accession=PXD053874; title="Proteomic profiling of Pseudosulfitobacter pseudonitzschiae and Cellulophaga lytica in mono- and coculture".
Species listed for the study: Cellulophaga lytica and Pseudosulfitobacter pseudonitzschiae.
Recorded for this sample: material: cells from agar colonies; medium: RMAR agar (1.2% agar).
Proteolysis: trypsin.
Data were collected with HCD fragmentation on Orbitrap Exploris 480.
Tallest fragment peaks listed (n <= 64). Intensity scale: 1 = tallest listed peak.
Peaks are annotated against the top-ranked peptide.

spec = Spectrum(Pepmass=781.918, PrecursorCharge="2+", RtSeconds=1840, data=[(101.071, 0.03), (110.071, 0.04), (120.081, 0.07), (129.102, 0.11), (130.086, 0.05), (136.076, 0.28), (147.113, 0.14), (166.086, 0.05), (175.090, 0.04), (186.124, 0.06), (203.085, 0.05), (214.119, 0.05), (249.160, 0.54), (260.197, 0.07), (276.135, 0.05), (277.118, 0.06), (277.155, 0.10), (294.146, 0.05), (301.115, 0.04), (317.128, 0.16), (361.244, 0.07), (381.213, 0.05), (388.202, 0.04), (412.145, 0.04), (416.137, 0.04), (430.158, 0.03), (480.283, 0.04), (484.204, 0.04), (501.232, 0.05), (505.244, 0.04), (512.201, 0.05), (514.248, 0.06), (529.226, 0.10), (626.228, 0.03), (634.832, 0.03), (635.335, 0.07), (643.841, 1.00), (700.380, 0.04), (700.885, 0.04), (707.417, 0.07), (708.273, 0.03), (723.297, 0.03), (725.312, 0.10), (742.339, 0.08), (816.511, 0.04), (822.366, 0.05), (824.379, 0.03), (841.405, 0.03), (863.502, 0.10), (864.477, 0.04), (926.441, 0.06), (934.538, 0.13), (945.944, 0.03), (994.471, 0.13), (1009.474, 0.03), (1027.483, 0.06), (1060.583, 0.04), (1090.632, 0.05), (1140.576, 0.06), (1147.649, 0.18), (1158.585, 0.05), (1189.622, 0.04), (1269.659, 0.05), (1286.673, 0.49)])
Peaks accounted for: 147.11 = y1 +K, 381.21 = y3 +YA, 480.28 = y4 +V, 707.42 = y7 +GGI, 863.50 = y9 +GV, 934.54 = y10 +A, 1090.63 = y12 +GV, 1147.65 = y13 +G, 203.09 = b2 +AM, 317.13 = b3 +N, 129.10 = y1-H2O, 130.09 = y1-NH3, 175.09 = a2, 214.12 = internal VGG, 136.08 = Y immonium
Best match: AMNVGGVAGVGGIVYAK (0.90)
Elemental formula: C69H115N19O20S | Bond coverage: 10 of 16 | Protein match: Conserved repeat domain protein (Celly_1319, F0RHA5) | Residues: 1920-1936 | Taxon: Cellulophaga lytica | Precursor neutral mass: 1561.821 Da | Order not shown by the fragments: A1-M2, G6-V7, G9-V10, G11-I13, Y15-A16